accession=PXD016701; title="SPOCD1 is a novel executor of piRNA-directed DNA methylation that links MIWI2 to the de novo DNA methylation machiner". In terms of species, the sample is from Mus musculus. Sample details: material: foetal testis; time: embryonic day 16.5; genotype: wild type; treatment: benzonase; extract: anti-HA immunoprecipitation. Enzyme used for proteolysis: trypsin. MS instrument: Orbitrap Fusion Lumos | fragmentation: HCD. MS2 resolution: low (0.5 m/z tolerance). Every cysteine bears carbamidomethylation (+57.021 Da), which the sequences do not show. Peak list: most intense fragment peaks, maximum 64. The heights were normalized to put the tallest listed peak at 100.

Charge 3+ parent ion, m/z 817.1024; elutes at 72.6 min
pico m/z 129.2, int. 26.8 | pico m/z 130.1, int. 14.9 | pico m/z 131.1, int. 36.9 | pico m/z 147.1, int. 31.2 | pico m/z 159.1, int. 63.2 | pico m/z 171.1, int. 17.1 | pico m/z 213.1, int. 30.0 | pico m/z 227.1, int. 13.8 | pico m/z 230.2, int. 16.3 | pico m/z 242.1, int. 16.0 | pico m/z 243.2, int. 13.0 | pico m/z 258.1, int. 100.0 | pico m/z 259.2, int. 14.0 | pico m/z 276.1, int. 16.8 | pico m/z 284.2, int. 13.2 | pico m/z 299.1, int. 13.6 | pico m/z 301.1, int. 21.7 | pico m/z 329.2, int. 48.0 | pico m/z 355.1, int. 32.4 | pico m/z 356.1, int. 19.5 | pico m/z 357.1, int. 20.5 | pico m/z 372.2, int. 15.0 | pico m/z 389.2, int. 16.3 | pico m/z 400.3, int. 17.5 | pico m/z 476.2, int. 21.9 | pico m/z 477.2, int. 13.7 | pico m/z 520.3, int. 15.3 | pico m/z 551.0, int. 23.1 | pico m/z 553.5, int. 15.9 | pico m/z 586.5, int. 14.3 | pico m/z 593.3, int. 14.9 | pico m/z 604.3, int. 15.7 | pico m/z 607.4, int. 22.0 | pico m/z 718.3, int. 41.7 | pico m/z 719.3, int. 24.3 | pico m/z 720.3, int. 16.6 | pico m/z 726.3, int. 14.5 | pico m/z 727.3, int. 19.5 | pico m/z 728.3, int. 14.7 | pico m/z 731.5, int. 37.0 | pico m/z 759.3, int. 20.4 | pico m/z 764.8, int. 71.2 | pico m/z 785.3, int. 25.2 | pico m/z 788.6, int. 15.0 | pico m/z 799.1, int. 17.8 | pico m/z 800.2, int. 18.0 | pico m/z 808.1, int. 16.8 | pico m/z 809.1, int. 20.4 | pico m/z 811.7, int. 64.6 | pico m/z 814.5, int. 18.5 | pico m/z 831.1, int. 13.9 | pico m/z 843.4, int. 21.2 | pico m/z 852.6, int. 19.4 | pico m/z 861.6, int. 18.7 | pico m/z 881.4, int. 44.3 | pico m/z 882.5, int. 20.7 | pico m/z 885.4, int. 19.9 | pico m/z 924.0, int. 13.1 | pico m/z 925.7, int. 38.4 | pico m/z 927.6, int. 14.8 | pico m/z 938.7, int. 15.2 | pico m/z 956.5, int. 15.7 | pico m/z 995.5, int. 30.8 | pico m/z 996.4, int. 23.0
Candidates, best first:
1. SAVAASLKDKEILQNYNQSLEK (0.99)
Mods: none; Molecular formula: C106H177N29O37; Intensity explained: 49%; Cleavages seen: 17 of 21; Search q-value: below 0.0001; Precursor neutral mass: 2448.285 Da
Matched peaks: y1 147.1, y2 276.1, y3 389.2, y4 476.2, y5 604.3, y6 718.3, y7 881.4, y8 995.5, y14++ 861.6, y15++ 925.7, y20+++ 764.8, b2 159.1, b3 258.1, b4 329.2, b5 400.3, b9 843.4, b11++ 551.0, b12++ 607.4, a2 131.1, y3-NH3 or a5 372.2, y6 isotope 719.3, y7 isotope 882.5, y8 isotope 996.4